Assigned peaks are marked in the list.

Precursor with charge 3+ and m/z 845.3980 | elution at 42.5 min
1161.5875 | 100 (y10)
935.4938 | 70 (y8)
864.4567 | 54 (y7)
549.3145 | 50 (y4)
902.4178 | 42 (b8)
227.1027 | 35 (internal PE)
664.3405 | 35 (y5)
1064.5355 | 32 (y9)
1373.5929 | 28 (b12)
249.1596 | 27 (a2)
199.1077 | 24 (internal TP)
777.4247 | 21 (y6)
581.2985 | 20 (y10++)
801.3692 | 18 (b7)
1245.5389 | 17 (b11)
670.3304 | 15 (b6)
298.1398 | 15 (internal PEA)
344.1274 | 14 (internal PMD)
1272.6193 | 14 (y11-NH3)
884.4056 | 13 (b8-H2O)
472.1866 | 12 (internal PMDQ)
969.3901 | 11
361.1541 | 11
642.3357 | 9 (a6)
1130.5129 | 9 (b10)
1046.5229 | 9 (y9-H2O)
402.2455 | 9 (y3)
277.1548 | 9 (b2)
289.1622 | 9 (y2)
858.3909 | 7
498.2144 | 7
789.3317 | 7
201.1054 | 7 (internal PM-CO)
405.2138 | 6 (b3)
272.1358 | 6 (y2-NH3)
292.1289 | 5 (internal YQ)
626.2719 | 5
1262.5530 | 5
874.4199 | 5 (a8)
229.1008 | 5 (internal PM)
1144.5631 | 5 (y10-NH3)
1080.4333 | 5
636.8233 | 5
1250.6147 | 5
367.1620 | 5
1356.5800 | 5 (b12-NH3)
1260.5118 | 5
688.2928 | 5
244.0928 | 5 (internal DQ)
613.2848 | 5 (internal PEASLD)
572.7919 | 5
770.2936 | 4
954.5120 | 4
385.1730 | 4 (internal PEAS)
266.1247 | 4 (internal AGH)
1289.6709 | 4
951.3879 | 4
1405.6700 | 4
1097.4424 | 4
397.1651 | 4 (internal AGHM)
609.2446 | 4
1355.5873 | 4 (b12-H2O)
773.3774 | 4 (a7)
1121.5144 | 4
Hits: {"IYQAGHMTPMDQPEASLDFLNR": "firm"}
Mods: none
Error: -0.3 ppm
Intensity explained: 87%
Protein: Carboxypeptidase (CTHT_0026440, G0S6J5)
Location: 524-545
Taxon: Chaetomium thermophilum
Measured neutral mass: 2533.172 Da

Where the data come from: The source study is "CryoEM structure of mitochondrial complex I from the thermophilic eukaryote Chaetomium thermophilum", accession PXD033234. Organism of origin: Thermochaetoides thermophila. Experimental condition: material: purified mitochondrial complex I. The peptides come from proteins digested with trypsin. Instrument: Orbitrap Fusion Lumos, HCD.